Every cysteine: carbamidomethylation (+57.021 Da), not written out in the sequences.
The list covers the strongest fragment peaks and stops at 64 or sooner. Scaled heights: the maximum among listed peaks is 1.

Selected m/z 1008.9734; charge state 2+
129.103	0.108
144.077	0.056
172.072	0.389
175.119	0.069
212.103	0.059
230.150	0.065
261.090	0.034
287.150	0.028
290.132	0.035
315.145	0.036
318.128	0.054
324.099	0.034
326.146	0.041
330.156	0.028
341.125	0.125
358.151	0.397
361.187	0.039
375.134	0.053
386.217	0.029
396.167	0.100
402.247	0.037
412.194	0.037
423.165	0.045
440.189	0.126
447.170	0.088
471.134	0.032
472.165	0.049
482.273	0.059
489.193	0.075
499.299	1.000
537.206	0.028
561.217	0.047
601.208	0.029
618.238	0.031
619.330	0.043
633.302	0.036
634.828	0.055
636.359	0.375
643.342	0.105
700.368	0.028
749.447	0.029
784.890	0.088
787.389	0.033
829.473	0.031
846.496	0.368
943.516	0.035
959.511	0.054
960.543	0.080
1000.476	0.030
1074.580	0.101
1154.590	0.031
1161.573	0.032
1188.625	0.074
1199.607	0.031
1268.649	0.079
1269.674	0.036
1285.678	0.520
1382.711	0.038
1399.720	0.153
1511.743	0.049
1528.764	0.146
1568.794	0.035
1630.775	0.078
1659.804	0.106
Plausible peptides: {"(+43.01)-QWMENPNNNPIHPNLR": "99%"}
Molecular formula: C86H129N29O26S
Calculated monoisotopic mass: 2015.9384 Da
Precursor mass error: -3.1 ppm
Cleavages seen: 14 of 15
Source protein: Aminopeptidase N (ANPEP, P15144)
Residues: 778-793
Organism: Homo sapiens
Neutral mass: 2015.932 Da
Matched peaks:
129.103	0.108 (n/a)
144.077	0.056 (a1)
172.072	0.389 (b1)
175.119	0.069 (y1)
212.103	0.059 (internal-NP)
230.150	0.065 (n/a)
261.090	0.034 (internal-ME)
287.150	0.028 (n/a)
290.132	0.035 (internal-WM-CO)
315.145	0.036 (n/a)
318.128	0.054 (internal-WM)
324.099	0.034 (n/a)
326.146	0.041 (internal-NPN)
330.156	0.028 (a2)
341.125	0.125 (b2-NH3)
358.151	0.397 (b2)
361.187	0.039 (n/a)
375.134	0.053 (internal-MEN)
386.217	0.029 (n/a)
396.167	0.100 (n/a)
402.247	0.037 (y3)
412.194	0.037 (n/a)
423.165	0.045 (n/a)
440.189	0.126 (internal-NPNN)
447.170	0.088 (internal-WME)
471.134	0.032 (n/a)
472.165	0.049 (b3-NH3)
482.273	0.059 (y4-NH3)
489.193	0.075 (b3)
499.299	1.000 (y4)
537.206	0.028 (n/a)
561.217	0.047 (internal-WMEN)
601.208	0.029 (b4-NH3)
618.238	0.031 (b4)
619.330	0.043 (y5-NH3)
633.302	0.036 (n/a)
634.828	0.055 (y11-NH3(2+))
636.359	0.375 (y5)
643.342	0.105 (y11(2+))
700.368	0.028 (y12(2+))
749.447	0.029 (y6)
784.890	0.088 (n/a)
787.389	0.033 (n/a)
829.473	0.031 (y7-NH3)
846.496	0.368 (y7)
943.516	0.035 (y8-NH3)
959.511	0.054 (n/a)
960.543	0.080 (y8)
1000.476	0.030 (n/a)
1074.580	0.101 (y9)
1154.590	0.031 (n/a)
1161.573	0.032 (n/a)
1188.625	0.074 (y10)
1199.607	0.031 (n/a)
1268.649	0.079 (y11-NH3)
1269.674	0.036 (n/a)
1285.678	0.520 (y11)
1382.711	0.038 (n/a)
1399.720	0.153 (y12)
1511.743	0.049 (y13-NH3)
1528.764	0.146 (y13)
1568.794	0.035 (n/a)
1630.775	0.078 (n/a)
1659.804	0.106 (y14)

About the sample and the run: The analysed material came from Homo sapiens. The sample: clinical group: histologically normal; time: adult; material: monocytes; extract: basic reversed-phase peptide fractionation; method: basic reversed-phase fractionation, LTQ Orbitrap Elite; fraction: 11. enzyme=trypsin. MS/MS fragmentation: HCD.